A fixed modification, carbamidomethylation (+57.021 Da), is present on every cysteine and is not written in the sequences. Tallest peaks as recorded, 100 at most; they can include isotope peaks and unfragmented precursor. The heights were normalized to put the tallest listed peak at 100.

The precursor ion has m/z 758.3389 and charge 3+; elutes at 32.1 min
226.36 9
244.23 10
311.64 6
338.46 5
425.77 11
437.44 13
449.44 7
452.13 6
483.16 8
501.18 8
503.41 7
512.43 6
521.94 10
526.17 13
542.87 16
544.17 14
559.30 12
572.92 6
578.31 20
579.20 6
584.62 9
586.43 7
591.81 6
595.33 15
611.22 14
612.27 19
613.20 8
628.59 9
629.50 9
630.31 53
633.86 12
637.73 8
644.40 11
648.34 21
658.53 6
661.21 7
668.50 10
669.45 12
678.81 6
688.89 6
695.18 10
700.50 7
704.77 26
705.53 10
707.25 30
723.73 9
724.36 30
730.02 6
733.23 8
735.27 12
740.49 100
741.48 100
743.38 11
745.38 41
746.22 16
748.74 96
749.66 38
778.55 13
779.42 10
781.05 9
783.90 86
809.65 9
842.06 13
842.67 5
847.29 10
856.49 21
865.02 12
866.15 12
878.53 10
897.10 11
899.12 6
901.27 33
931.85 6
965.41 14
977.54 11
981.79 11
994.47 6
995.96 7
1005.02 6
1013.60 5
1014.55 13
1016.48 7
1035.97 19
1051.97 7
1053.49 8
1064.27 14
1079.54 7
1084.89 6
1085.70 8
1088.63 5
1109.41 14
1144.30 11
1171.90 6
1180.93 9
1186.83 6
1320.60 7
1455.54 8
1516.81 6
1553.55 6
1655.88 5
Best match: GGQTEAYASNPLM(+15.99)EENPGYTK
Estimated confidence: good
Next best: nothing close
PTMs: oxidation on M13
Monoisotopic mass: 2271.9954 Da
Precursor mass error: -0.2 ppm
Bond coverage: 11 of 20
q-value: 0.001
Neutral mass: 2271.995 Da
Fragment assignments:
526.17 b6-H2O
542.87 y9^2
544.17 b6
586.43 b12-H2O^2
595.33 b12^2
661.21 y6-H2O
704.77 y12^2
707.25 b7
724.36 b14-H2O^2
733.23 b14^2
748.74 y13^2
783.90 y14^2
847.29 b9-H2O
856.49 y15-H2O^2
901.27 y16^2
931.85 b18^2
965.41 y17^2
1013.60 b19^2
1064.27 b20^2

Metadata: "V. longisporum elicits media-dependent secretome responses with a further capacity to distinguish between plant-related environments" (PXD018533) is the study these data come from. This sample is of Verticillium longisporum origin. Conditions of this sample: strain: Vl43; material: culture supernatant (exoproteome); medium: simulated xylem medium; time: 4 days in test medium after 4 days pre-culture. Digestion enzyme: trypsin. How were the spectra acquired? On LTQ Orbitrap Velos, using CID. The fragment scans are low resolution (about ±0.5 m/z).